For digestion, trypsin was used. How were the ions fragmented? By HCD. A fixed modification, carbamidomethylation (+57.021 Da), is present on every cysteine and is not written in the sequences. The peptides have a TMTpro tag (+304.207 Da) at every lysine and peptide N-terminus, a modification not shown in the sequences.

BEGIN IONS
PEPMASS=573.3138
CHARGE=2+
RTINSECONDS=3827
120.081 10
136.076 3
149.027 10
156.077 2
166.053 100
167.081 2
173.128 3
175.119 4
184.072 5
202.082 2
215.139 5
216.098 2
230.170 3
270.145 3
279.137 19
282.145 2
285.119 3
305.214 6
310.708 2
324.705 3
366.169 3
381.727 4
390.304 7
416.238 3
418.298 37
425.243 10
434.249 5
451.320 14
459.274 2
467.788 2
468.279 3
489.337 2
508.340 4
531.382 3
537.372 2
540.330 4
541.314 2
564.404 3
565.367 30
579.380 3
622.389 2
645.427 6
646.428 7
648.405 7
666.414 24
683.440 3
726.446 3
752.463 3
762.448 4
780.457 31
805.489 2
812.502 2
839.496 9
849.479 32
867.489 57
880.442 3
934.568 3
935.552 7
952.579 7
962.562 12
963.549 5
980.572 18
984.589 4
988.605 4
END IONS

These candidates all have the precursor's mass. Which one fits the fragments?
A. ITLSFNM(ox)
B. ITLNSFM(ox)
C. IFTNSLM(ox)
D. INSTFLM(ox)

Best fit: C
The b and y ions that match come to 3 for A, 3 for B, 9 for C and 5 for D.

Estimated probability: 0.99
Fragment matches:
166.053	y1
867.489	b5
418.298	b1
849.479	b5-H2O
780.457	b4
565.367	b2
666.414	b3
279.137	y2
980.572	b6
962.562	b6-H2O
120.081	F immonium
839.496	a5
952.579	a6
648.405	b3-H2O
390.304	a1
305.214	whole tag
215.139	y2-CH4SO
184.072	int. NS-H2O
963.549	b6-NH3
762.448	b4-H2O
752.463	a4
366.169	y3
541.314	prec-CH4SO++
216.098	int. TN
202.082	int. NS
537.372	a2